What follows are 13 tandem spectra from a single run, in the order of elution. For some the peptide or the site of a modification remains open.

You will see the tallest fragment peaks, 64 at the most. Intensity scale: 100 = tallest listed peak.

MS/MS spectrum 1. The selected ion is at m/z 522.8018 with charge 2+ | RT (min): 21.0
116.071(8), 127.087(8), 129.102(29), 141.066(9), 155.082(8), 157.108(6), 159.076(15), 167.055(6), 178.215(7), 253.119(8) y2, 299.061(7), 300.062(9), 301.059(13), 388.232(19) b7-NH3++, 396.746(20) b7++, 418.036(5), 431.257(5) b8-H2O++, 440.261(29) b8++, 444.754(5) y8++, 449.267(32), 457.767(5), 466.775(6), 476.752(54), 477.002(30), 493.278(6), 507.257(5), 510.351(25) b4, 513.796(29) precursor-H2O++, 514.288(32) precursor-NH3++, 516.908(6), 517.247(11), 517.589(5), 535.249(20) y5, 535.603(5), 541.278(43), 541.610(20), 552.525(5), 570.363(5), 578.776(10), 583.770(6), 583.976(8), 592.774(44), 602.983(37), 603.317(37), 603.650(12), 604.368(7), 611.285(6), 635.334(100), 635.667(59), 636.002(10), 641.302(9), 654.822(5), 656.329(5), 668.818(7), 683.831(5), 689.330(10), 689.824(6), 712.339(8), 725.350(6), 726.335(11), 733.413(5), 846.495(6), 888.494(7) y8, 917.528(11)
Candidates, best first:
1. RPKKPGQSF	0.50
2. another sequence or form	0.50

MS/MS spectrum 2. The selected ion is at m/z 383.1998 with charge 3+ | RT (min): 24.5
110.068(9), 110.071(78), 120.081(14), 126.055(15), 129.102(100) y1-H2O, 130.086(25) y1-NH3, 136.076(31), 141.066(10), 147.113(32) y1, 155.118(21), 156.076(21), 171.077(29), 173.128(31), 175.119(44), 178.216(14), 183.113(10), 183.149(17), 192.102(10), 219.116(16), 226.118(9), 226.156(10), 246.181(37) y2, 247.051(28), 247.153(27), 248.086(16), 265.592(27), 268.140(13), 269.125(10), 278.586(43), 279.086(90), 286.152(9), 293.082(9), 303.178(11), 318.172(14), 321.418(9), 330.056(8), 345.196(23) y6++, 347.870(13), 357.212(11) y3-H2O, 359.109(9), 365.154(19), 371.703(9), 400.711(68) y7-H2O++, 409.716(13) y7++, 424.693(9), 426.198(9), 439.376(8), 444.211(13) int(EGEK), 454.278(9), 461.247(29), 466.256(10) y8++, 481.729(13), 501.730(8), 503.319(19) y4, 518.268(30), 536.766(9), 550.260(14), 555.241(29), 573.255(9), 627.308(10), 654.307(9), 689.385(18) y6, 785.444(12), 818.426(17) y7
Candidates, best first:
1. ESIEGEKEVK	0.98
Error: +0.6 ppm
Bond coverage: 6 of 9
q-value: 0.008
Protein: Chromodomain-helicase-DNA-binding protein 4 (CHD4, Q14839)
Residues: 1575-1584
Protein's organism: Homo sapiens

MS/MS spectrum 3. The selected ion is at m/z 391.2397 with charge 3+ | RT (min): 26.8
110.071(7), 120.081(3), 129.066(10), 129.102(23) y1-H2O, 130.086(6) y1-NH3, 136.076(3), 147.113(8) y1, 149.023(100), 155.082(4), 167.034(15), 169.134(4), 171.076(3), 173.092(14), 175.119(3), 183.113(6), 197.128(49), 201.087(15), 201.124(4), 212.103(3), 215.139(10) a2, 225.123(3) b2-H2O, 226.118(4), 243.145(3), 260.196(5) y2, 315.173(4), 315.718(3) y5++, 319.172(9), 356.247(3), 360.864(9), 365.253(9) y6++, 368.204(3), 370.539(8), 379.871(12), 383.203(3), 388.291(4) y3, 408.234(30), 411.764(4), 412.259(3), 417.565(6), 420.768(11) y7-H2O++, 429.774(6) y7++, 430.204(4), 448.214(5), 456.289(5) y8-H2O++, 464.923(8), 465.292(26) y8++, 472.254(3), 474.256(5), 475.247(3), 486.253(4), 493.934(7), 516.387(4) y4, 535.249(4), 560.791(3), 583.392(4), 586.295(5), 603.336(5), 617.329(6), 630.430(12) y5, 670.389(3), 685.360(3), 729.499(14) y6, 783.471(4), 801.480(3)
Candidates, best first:
1. EIAEVNKKLK	0.99
Error: +0.0 ppm
Bond coverage: 8 of 9
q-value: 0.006
Protein: Mediator of RNA polymerase II transcription subunit 30 (MED30, Q96HR3)
Residues: 141-150
Protein's organism: Homo sapiens

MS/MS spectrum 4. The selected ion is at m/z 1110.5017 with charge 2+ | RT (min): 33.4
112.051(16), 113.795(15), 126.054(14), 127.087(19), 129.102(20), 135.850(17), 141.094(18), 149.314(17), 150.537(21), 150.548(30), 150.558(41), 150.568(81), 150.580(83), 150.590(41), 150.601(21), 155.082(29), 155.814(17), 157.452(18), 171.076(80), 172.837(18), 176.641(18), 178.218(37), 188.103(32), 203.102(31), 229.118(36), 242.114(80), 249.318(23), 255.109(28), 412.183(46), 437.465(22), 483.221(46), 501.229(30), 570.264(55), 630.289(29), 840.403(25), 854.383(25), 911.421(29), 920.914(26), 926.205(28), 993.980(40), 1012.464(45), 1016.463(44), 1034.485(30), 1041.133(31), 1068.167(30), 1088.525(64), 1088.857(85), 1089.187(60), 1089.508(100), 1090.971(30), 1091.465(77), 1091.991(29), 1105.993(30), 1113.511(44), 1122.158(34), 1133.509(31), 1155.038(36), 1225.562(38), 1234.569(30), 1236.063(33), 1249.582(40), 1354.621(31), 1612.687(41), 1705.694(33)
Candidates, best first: no confident match

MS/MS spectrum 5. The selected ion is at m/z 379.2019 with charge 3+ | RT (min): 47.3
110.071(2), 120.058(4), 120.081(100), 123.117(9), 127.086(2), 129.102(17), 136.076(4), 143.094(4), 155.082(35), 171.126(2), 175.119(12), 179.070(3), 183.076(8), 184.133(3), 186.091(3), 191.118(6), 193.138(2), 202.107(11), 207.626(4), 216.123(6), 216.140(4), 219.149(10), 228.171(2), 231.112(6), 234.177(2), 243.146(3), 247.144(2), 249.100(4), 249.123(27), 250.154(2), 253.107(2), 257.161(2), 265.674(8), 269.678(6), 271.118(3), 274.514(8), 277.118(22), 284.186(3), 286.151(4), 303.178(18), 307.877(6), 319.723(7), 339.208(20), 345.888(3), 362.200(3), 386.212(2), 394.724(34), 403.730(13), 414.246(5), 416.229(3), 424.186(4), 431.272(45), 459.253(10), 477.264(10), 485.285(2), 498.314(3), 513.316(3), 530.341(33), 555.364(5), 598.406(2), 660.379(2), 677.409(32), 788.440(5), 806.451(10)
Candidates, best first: not identified

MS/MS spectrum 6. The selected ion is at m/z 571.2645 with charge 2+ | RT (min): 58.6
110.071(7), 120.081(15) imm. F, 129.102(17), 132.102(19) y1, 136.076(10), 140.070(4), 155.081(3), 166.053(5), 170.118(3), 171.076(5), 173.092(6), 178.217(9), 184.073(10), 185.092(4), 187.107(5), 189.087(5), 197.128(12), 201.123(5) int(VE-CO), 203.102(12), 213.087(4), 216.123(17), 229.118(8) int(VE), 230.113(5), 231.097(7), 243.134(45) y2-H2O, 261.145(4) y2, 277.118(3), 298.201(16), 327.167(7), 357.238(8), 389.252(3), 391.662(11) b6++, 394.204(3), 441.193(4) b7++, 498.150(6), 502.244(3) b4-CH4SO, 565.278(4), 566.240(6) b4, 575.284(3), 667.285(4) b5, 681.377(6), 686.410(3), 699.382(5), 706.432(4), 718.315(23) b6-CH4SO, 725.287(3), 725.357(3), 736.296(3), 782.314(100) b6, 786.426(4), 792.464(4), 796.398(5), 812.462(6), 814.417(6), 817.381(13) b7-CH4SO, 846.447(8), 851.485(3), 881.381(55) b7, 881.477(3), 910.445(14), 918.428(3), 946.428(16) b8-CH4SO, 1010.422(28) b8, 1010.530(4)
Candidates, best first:
1. M[+15.9949]RFDTDVEL	0.90
Error: +2.0 ppm
Bond coverage: 5 of 8

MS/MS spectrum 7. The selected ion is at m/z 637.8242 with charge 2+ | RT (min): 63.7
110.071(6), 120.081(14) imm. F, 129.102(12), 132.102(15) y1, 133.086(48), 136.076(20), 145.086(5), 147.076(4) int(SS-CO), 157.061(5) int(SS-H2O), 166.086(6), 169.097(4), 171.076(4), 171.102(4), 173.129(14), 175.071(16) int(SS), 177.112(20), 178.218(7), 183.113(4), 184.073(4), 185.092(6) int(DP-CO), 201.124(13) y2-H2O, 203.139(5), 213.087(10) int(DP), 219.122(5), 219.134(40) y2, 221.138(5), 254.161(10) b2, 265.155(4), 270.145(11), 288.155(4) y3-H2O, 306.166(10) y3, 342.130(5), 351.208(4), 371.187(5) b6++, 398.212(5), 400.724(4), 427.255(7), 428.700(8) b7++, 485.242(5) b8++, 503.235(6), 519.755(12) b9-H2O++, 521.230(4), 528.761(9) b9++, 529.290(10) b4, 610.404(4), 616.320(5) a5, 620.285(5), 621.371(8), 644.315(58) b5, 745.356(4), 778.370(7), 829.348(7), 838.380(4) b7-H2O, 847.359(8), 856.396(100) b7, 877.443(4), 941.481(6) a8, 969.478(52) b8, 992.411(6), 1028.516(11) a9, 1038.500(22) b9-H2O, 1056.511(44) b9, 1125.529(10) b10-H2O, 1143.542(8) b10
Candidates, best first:
1. RPFQDPDLSSL	0.98
Error: +2.8 ppm
Bond coverage: 8 of 10
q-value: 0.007
Protein: Zinc finger CCCH-type with G patch domain-containing protein (ZGPAT, Q8N5A5)
Residues: 208-218
Protein's organism: Homo sapiens

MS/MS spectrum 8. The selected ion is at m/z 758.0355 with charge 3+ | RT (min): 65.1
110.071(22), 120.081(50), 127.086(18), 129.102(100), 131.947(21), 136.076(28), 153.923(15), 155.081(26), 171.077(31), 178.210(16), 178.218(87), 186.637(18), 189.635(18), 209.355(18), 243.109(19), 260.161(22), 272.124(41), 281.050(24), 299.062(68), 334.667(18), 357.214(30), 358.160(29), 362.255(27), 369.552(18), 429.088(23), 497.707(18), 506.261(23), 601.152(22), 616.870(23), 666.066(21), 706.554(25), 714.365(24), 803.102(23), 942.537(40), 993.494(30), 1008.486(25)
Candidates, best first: unidentified

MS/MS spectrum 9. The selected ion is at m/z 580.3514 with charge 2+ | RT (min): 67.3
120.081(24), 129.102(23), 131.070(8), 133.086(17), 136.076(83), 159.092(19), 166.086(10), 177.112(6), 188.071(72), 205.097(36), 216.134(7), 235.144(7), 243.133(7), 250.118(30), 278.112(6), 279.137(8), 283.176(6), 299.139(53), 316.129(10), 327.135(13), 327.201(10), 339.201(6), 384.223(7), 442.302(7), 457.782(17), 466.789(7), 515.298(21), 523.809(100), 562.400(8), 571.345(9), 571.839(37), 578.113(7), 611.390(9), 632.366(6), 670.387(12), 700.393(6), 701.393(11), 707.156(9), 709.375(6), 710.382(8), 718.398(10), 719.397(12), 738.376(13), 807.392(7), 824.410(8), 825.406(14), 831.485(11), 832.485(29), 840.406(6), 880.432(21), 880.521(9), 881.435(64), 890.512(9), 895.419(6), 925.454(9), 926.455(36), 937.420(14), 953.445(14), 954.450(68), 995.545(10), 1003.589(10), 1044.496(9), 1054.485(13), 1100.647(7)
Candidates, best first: none found

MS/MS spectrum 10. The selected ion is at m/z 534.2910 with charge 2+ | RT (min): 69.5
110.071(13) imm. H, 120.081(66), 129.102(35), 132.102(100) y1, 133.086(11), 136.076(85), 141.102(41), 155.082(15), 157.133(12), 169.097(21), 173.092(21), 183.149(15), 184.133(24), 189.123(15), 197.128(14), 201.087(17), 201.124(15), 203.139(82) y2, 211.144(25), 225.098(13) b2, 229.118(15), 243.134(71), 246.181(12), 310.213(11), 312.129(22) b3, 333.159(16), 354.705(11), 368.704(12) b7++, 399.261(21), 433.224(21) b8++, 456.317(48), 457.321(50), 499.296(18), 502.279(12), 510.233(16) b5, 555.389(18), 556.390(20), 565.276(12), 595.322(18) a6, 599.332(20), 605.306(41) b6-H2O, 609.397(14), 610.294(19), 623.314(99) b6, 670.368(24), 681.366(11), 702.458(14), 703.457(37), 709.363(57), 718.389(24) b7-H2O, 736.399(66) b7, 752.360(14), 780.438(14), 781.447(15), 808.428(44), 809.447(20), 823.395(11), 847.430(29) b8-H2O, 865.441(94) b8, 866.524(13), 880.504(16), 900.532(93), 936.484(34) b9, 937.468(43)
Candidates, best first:
1. SHSPTILEAL	0.95
Error: +1.5 ppm
Bond coverage: 7 of 9
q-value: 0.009
Protein: E3 ubiquitin-protein ligase MYCBP2 (MYCBP2, O75592)
Residues: 2215-2224
Protein's organism: Homo sapiens

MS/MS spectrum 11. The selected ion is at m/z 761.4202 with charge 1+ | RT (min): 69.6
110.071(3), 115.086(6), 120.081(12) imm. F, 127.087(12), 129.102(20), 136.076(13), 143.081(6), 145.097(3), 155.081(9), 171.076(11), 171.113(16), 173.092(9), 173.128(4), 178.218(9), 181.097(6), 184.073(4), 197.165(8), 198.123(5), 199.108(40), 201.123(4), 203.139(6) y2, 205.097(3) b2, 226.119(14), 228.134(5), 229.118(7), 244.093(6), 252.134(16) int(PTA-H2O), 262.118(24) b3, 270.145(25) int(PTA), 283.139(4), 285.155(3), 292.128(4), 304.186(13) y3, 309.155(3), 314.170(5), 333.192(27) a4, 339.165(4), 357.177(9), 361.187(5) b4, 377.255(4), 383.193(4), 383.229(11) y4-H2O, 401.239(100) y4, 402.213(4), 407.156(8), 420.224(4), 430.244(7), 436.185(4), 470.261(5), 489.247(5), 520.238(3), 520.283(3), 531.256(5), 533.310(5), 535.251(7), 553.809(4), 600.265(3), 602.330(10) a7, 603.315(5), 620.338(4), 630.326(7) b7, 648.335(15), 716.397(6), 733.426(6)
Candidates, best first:
1. FGGVPTAL	0.90
Error: +1.3 ppm
Bond coverage: 6 of 7
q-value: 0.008
Protein: Lymphatic vessel endothelial hyaluronic acid receptor 1 (LYVE1, Q9Y5Y7)
Residues: 233-240
Protein's organism: Homo sapiens

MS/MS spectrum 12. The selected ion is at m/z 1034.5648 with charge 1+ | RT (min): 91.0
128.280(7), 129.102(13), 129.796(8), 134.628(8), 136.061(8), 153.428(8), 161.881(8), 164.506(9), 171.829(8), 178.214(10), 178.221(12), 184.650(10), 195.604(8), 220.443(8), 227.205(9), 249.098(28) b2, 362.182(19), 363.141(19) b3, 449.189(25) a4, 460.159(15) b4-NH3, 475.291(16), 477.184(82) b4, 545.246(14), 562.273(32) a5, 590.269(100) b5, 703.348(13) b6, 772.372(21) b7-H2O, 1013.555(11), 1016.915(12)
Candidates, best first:
1. [-17.0265]-QHNNLLSIL	0.99
Error: +1.8 ppm
Bond coverage: 5 of 8
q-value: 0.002
Protein: Protein phosphatase 3 catalytic subunit alpha (PPP3CA, Q08209)
Residues: 270-278
Protein's organism: Homo sapiens

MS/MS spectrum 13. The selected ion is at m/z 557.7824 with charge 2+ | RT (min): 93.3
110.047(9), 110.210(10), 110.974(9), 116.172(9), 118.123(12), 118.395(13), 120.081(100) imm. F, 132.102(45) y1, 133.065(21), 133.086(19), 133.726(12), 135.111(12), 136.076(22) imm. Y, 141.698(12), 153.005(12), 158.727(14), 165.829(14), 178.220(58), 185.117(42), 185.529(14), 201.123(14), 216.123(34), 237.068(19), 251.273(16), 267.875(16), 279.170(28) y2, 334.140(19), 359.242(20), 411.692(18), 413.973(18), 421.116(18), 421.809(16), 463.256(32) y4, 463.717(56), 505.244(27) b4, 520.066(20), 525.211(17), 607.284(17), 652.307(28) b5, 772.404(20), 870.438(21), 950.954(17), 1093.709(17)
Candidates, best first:
1. LYNNFPSFL	0.80
2. another sequence or form	0.20

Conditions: The sample derives from Homo sapiens. Sample conditions: extract: HLA-I bound peptides (immunoprecipitation). A protease was not used on the sample before the peptides were measured. Spectra from Orbitrap Fusion Lumos, fragmentation method HCD.